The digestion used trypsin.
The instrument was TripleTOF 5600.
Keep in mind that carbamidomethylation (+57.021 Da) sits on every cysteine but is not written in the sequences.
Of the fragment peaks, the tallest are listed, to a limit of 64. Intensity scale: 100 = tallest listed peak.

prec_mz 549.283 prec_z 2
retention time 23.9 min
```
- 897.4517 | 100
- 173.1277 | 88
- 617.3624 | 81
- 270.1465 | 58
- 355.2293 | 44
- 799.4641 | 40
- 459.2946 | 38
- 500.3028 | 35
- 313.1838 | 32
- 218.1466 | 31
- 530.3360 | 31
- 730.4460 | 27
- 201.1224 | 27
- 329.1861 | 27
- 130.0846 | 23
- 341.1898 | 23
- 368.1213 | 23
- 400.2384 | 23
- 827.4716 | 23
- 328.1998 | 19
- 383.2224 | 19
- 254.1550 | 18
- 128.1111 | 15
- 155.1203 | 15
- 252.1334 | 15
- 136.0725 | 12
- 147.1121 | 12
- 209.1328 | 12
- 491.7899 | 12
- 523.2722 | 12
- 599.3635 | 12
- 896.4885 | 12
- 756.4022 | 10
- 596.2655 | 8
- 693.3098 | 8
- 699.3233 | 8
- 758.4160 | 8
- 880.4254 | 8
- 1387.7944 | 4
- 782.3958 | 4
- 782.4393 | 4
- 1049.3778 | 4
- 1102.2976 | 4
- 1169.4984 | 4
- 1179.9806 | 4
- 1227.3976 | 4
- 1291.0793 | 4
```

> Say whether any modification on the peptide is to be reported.
Yes, the peptide carries phosphorylation on S3.

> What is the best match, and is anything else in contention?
{"SIS[+79.9663]ISAIQAK": "99%"}

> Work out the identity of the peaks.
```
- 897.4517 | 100 [y8]
- 173.1277 | 88 [a2]
- 617.3624 | 81 [y6]
- 270.1465 | 58 [b3-H3PO4]
- 355.2293 | 44 [unassigned]
- 799.4641 | 40 [y8-H3PO4]
- 459.2946 | 38 [y4]
- 500.3028 | 35 [precursor-H3PO4(2+)]
- 313.1838 | 32 [unassigned]
- 218.1466 | 31 [y2]
- 530.3360 | 31 [y5]
- 730.4460 | 27 [y7]
- 201.1224 | 27 [b2]
- 329.1861 | 27 [y3-NH3]
- 130.0846 | 23 [y1-NH3]
- 341.1898 | 23 [unassigned]
- 368.1213 | 23 [b3]
- 400.2384 | 23 [y8-H3PO4(2+)]
- 827.4716 | 23 [unassigned]
- 328.1998 | 19 [y3-H2O]
- 383.2224 | 19 [b4-H3PO4]
- 254.1550 | 18 [unassigned]
- 128.1111 | 15 [unassigned]
- 155.1203 | 15 [unassigned]
- 252.1334 | 15 [unassigned]
- 136.0725 | 12 [unassigned]
- 147.1121 | 12 [y1]
- 209.1328 | 12 [unassigned]
- 491.7899 | 12 [unassigned]
- 523.2722 | 12 [unassigned]
- 599.3635 | 12 [unassigned]
- 896.4885 | 12 [unassigned]
- 756.4022 | 10 [unassigned]
- 596.2655 | 8 [unassigned]
- 693.3098 | 8 [unassigned]
- 699.3233 | 8 [unassigned]
- 758.4160 | 8 [unassigned]
- 880.4254 | 8 [b8]
- 1387.7944 | 4 [unassigned]
- 782.3958 | 4 [unassigned]
- 782.4393 | 4 [b8-H3PO4]
- 1049.3778 | 4 [unassigned]
- 1102.2976 | 4 [unassigned]
- 1169.4984 | 4 [unassigned]
- 1179.9806 | 4 [unassigned]
- 1227.3976 | 4 [unassigned]
- 1291.0793 | 4 [unassigned]
```

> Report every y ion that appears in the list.
y1, y2, y4, y5, y6, y7 and y8.

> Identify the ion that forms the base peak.
Assignment for m/z 897.4517: y8, i.e. the last 8 residues (SISAIQAK), charge 1+.

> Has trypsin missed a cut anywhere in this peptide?
None present.

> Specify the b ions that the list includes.
b2, b3 and b8.